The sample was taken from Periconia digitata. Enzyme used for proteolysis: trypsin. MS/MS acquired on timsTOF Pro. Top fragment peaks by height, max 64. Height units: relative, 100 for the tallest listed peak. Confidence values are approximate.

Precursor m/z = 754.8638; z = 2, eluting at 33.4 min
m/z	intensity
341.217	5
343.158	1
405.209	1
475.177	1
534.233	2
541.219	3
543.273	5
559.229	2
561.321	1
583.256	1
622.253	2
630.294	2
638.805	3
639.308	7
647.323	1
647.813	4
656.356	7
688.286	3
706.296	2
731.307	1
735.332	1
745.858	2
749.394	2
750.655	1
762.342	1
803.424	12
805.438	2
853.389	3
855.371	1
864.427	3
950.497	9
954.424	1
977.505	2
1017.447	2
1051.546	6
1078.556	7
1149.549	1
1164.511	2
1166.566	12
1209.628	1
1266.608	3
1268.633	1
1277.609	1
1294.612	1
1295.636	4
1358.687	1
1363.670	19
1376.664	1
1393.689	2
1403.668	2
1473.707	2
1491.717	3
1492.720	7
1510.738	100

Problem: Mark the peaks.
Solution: 1166.566 = y10, 803.424 = y7, 950.497 = y8, 656.356 = y6, 639.308 = y11-NH3^2+, 1051.546 = y9, 341.217 = y3, 543.273 = y5, 647.813 = y11^2+, 638.805 = y11-H2O^2+, 688.286 = b6-H2O, 541.219 = b5-H2O, 1393.689 = y12, 559.229 = b5, 706.296 = b6, 745.858 = parent-H2O^2+, 1376.664 = y12-NH3, 1149.549 = y10-NH3, 343.158 = b3, 1294.612 = y11, 1277.609 = y11-NH3

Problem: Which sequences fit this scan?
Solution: DVQDTFFISDPPK [99%]

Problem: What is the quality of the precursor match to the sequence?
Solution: -4.3 ppm, based on a calculated m/z of 754.8670.

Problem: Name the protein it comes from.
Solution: phenylalanine--tRNA ligase (PDIGIT_LOCUS7773, A0A9W4UGQ9), residues 280 to 292.

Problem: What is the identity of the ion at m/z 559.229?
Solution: m/z 559.229 is labelled b5, which refers to the first 5 residues (DVQDT), charge 1+.